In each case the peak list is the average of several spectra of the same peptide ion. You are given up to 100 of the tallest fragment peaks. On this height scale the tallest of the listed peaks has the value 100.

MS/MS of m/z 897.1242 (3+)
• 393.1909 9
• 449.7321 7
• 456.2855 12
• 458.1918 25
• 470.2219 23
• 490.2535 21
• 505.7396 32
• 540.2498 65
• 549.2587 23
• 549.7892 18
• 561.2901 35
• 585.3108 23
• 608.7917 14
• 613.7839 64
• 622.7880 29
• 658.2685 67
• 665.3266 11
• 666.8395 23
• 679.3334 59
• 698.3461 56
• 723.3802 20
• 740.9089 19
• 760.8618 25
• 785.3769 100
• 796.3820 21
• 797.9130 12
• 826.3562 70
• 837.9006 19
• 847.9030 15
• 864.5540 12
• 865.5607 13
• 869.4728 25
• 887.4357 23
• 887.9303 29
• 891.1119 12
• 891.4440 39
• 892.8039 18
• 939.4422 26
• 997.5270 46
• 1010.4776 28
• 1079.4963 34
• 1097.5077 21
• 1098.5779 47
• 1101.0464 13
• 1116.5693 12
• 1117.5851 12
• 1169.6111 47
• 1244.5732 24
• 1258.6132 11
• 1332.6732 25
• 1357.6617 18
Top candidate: RDADAEPALASFLYATVLSHASLDR
Probability correct: 0.99
Modifications: none
Chemical formula: C118H185N33O39
Monoisotopic mass: 2688.3507 Da
Peaks accounted for:
  393.19 y7^2
  449.73 y8^2
  458.19 b4
  470.22 b9^2
  490.25 y4
  505.74 b10^2
  540.25 b11-H2O^2
  549.26 b11^2
  549.79 y10^2
  561.29 y5
  585.31 y11^2
  613.78 b12-H2O^2
  622.79 b12^2
  658.27 b6
  666.84 y12^2
  679.33 b13^2
  698.35 y6
  723.38 y13^2
  760.86 b14^2
  785.38 y7
  796.38 b15^2
  826.36 b8
  837.90 b16-H2O^2
  887.44 b17-H2O^2
  887.93 b17-NH3^2
  891.11 parent-H2O^3
  891.44 parent-NH3^3
  939.44 b9
  997.53 y9
  1010.48 b10
  1079.50 b11-H2O
  1097.51 b11
  1098.58 y10
  1116.57 y21^2
  1169.61 y11
  1244.57 b12
  1258.61 y24-NH3^2
  1332.67 y12
  1357.66 b13

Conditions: Taxonomy: Zea mays. Fragmented using CID.